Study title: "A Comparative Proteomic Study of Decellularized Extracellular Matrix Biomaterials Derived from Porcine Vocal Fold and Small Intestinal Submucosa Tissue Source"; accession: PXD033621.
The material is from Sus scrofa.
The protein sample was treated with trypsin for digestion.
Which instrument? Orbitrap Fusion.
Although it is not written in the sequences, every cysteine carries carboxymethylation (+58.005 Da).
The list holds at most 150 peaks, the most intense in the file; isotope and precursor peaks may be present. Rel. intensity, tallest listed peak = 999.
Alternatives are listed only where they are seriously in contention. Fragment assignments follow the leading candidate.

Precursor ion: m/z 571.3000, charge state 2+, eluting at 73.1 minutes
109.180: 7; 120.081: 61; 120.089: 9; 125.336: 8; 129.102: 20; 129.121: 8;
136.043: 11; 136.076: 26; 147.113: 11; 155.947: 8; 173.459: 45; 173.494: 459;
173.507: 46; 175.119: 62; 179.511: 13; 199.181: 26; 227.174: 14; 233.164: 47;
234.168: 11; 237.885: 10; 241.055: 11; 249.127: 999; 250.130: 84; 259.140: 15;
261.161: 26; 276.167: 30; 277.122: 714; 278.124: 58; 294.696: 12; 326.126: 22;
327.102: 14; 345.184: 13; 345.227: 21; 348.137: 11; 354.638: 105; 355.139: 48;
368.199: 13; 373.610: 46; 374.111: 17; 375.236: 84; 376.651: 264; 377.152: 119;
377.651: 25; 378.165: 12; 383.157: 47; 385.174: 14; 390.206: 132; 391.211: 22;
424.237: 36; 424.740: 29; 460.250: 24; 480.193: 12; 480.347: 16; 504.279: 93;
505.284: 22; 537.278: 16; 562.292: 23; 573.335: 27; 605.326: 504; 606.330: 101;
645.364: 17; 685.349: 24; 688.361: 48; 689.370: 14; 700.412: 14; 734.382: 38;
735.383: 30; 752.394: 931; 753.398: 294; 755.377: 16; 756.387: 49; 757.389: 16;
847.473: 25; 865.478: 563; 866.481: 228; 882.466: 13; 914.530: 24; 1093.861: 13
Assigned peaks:
* 175.119 = y1 +R
* 276.167 = y2 +T
* 375.236 = y3 +V
* 504.279 = y4 +E
* 605.326 = y5 +T
* 752.394 = y6 +F
* 865.478 = y7 +L
* 277.122 = b2 +M[Dioxidation]L
* 390.206 = b3 +L
* 537.278 = b4 +F
* 259.140 = y2-NH3
* 734.382 = y6-H2O
* 847.473 = y7-H2O
* 424.237 = y7-H2O^2
* 136.043 = a1
* 249.127 = a2
* 562.292 = parent-H2O^2
* 199.181 = int LL-CO
* 227.174 = int LL
* 233.164 = int LF-CO
* 261.161 = int LF
* 378.165 = int FTE
* 120.081 = F immonium
* 234.168 = int LF-CO+i
* 250.130 = a2+i
* 278.124 = b2+i
* 391.211 = b3+i
* 424.740 = y7-H2O^2+i
* 505.284 = y4+i
* 606.330 = y5+i
* 735.383 = y6-H2O+i
* 753.398 = y6+i
* 866.481 = y7+i
Assignment: M[Dioxidation]LLFTEVTR, probability 85%; else none of these, probability 15%
Molecular formula: C50H84N12O16S; Mass error: +0.5 ppm; Bonds covered: 7 of 8; Order not shown by the fragments: M1-L2